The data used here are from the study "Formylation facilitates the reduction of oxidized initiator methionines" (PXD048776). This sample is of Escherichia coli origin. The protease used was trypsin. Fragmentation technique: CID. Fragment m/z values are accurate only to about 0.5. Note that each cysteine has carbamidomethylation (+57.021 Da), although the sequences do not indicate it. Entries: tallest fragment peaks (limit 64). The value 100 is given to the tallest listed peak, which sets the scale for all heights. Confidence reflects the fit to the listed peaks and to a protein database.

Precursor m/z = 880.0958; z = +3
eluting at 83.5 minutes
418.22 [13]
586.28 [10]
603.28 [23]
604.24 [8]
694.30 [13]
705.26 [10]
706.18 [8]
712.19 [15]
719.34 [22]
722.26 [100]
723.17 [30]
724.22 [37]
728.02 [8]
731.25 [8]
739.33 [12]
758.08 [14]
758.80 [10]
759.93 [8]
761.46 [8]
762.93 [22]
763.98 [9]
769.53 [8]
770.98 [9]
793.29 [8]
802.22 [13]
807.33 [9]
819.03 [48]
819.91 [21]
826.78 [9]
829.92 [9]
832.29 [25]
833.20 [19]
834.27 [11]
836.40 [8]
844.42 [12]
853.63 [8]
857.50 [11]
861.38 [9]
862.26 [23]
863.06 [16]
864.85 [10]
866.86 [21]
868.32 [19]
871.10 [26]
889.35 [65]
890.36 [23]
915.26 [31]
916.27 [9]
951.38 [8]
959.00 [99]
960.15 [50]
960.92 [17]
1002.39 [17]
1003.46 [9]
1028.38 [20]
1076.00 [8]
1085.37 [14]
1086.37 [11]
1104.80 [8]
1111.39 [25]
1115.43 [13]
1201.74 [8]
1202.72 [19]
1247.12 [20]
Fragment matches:
418.22  y4
604.24  y6
719.34  y7
832.29  y8
889.35  y9
1002.39  y10
1115.43  y11
959.00  y20^2
722.26  b6
819.03  b16^2
1111.39  b22^2
802.22  b7-NH3
951.38  b19-H2O^2
723.17  b6+i
890.36  y9+i
1003.46  y10+i
Candidate sequences: {"FM[Oxidation]QEAVPEGTGAM[Oxidation]AAIIGLDDASIAK": "90%"}
Modified residues: oxidation on M2 and oxidation on M13; Molecular formula: C113H184N28O40S2; Calculated monoisotopic mass: 2637.2666 Da; Precursor error: -0.4 ppm; Intensity explained: 43%; Bond coverage: 8 of 25; Source protein: Malonyl CoA-acyl carrier protein transacylase (fabD, P0AAI9); Residues: 120-145; Species: Escherichia coli; Precursor neutral mass: 2637.266 Da